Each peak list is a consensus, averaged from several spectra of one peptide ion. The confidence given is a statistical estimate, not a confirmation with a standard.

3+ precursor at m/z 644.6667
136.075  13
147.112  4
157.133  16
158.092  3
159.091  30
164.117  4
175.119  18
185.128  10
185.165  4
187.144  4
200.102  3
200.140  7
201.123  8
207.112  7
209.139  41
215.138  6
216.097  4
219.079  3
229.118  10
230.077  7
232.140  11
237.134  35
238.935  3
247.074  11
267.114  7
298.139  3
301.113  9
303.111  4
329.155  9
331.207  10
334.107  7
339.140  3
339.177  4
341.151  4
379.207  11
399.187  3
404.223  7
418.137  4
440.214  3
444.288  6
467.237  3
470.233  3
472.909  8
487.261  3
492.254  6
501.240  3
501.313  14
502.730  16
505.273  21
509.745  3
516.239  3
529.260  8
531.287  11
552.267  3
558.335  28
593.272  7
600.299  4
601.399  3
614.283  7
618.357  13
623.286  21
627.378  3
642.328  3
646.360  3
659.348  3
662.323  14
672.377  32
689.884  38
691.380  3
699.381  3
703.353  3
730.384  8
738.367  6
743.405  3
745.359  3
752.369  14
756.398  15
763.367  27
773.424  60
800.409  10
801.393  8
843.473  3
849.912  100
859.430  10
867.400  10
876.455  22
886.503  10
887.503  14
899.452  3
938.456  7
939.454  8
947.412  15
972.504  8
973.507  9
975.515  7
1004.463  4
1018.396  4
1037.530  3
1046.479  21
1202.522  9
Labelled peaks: 158.092: y1-NH3, 175.119: y1, 219.079: a2, 232.140: y2, 247.074: b2, 331.207: y3, 334.107: b3, 444.288: y4, 501.313: y5, 558.335: y6, 672.377: y7, 743.405: y15++, 756.398: y8-NH3, 773.424: y8, 801.393: b16++, 886.503: y9, 947.412: b9, 1046.479: b10
Peptide matches:
* MDSIAKGDEVLTNGGLVGR: very strong, 99%
Bond coverage: 13 of 18
Protein's organism: Escherichia coli
Order taken from the database: M1-D2, A5-E9

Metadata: Sampled organism(s): Escherichia coli. Which fragmentation method? HCD.